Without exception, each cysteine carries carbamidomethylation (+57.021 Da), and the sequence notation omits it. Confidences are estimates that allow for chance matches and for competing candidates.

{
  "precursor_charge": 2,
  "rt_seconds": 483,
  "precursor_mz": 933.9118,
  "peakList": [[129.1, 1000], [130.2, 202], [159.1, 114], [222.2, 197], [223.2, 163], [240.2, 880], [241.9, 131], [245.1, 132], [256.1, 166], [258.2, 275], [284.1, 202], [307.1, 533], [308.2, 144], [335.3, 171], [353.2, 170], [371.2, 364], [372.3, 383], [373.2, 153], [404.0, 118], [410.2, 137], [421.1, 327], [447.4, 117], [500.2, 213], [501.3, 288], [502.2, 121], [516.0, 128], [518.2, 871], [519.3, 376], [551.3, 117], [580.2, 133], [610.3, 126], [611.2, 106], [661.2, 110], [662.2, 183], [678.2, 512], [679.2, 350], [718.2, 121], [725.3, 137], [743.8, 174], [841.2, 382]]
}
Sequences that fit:
#1 EKLGAEDPWYCPNCK	almost certain, 99%
PTMs: only the fixed ones
Monoisotopic mass: 1865.8077 Da
Precursor mass error: +0.7 ppm
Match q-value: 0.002
Order not fixed by the main ion series: E1-K2, G4-D7, P8-W9, C14-K15
Peak labels: 307.1 = y_2+ | 421.1 = y_3+ | 518.2 = y_4+ | 678.2 = y_5+ | 841.2 = y_6+ | 258.2 = b_2+ | 371.2 = b_3+ | 372.3 = b_7++ | 129.1 = y_1-H2O+ | 404.0 = y_3-NH3+ | 500.2 = y_4-H2O+ | 661.2 = y_5-NH3+ | 240.2 = b_2-H2O+ | 353.2 = b_3-H2O+ | 410.2 = b_4-H2O+ | 610.3 = b_6-H2O+ | 725.3 = b_7-H2O+ | 159.1 = W immonium | 519.3 = y_4+ isotope

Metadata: enzyme=trypsin. Which instrument? Orbitrap Fusion Lumos. Fragment masses are of low resolution, good to about 0.5 m/z.